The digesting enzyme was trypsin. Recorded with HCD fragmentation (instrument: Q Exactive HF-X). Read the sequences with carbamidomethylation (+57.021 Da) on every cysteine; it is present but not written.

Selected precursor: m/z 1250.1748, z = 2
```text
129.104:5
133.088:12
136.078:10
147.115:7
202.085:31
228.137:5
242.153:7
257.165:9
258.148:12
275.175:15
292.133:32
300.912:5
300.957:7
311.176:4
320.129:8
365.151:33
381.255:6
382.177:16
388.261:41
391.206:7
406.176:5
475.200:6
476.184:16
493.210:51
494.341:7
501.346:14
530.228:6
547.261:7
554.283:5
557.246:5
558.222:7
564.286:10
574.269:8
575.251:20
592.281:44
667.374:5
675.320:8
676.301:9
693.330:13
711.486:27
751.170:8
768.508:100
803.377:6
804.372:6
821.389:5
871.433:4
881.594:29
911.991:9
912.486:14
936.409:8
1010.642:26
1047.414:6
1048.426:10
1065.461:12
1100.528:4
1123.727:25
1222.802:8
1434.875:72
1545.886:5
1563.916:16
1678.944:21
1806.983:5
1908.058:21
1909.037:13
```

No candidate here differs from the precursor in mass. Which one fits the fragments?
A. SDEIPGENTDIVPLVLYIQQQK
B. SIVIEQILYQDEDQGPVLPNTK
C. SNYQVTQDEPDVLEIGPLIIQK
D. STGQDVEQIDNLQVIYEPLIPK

Candidate C: SNYQVTQDEPDVLEIGPLIIQK.

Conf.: 0.99
Peaks accounted for: y1-H2O at 129.104, immonium Y at 136.078, y1 at 147.115, b2 at 202.085, int QV at 228.137, int IQ at 242.153, y2-H2O at 257.165, y2-NH3 at 258.148, y2 at 275.175, int YQ at 292.133, b3 at 365.151, int IGPL at 381.255, y3 at 388.261, int YQV at 391.206, int NYQ at 406.176, b4-H2O at 475.200, b4-NH3 at 476.184, b4 at 493.210, y4 at 501.346, a5 at 564.286, b5-H2O at 574.269, b5-NH3 at 575.251, b5 at 592.281, int PDVLEI at 667.374, b6-H2O at 675.320, b6-NH3 at 676.301, b6 at 693.330, y6 at 711.486, y7 at 768.508, b7-H2O at 803.377, b7 at 821.389, y8 at 881.594, y9 at 1010.642, b9-NH3 at 1048.426, b9 at 1065.461, y10 at 1123.727, y11 at 1222.802, y13 at 1434.875, y14 at 1563.916, y15 at 1678.944, y17 at 1908.058